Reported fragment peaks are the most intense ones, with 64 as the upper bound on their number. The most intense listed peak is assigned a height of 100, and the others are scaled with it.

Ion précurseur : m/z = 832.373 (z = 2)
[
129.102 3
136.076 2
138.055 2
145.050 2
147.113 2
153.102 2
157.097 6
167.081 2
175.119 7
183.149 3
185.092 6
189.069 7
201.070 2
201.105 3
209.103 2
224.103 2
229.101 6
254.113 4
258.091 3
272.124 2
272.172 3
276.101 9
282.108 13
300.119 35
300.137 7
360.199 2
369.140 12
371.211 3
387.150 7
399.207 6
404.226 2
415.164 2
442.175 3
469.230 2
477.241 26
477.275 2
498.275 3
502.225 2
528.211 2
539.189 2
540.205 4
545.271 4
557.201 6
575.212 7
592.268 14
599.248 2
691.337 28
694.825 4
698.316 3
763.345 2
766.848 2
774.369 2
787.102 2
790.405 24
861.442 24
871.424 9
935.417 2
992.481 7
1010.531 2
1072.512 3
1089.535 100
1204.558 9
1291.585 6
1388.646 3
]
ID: MGSPSDPMAVVDSNTR
Match confidence: 99%
Modifications: none; Molecular formula: C66H110N20O26S2; Cleavages seen: 13 of 15; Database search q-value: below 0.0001; Neutral mass: 1662.731 Da
Annotated peaks:
ion	m/z
int. SP-28	157.097
int. SP-18	167.081
y1	175.119
int. SP	185.092
b2	189.069
int. PM-28	201.105
int. PM	229.101
int. SPS-18	254.113
b3-18	258.091
int. SPS	272.124
b3	276.101
int. PSD-18	282.108
int. PSD	300.119
int. PMA	300.137
int. SPSD	387.150
int. PMAV	399.207
int. DPMA	415.164
b5-18	442.175
y4	477.241
int. PMAVV	498.275
int. PSDPM	528.211
y10^2	545.271
b6-18	557.201
b6	575.212
y5	592.268
int. PSDPMA	599.248
y6	691.337
y13^2	694.825
y15^2	766.848
y7	790.405
y8	861.442
y9	992.481
y10-17	1072.512
y10	1089.535
y11	1204.558
y12	1291.585
y13	1388.646

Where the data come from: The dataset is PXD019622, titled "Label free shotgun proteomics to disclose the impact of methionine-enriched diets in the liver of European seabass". Species: Dicentrarchus labrax. Sample conditions: material: liver; time: 85 days of feeding. The enzyme used for digestion was trypsin. Instrument used: Q Exactive.